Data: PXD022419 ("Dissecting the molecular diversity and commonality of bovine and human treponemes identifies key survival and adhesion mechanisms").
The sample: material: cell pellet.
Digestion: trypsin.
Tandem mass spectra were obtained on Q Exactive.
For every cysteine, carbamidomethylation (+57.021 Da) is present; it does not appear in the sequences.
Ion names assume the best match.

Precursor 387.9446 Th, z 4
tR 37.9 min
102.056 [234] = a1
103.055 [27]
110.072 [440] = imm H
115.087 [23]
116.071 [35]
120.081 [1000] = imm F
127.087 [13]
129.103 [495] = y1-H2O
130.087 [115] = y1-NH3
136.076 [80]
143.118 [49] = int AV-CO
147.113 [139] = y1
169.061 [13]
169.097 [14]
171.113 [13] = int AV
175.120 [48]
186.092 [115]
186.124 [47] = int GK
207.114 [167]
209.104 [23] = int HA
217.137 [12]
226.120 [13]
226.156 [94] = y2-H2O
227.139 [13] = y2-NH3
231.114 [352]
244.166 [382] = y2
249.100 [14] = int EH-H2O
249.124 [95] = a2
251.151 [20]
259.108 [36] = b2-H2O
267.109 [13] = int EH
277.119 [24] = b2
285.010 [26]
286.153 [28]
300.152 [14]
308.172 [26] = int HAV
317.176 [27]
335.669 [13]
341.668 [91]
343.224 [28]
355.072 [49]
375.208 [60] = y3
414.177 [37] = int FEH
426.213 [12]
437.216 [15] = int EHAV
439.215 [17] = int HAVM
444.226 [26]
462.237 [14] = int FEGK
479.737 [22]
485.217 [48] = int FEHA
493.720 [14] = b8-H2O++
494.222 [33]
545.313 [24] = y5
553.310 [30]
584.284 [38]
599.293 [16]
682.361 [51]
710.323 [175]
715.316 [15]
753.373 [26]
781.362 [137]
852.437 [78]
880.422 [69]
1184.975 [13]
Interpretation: EFEGKFEHAVMPK
Probability correct: 0.99
Modifications: none
Calculated monoisotopic mass: 1547.7442 Da
Mass error: +3.3 ppm
Explained intensity: 64%
Bonds covered: 5 of 12
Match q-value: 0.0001
Protein: Aminotransferase class V-fold PLP-dependent enzyme (FUT82_07715, A0A0B7GV82)
Neutral mass: 1547.749 Da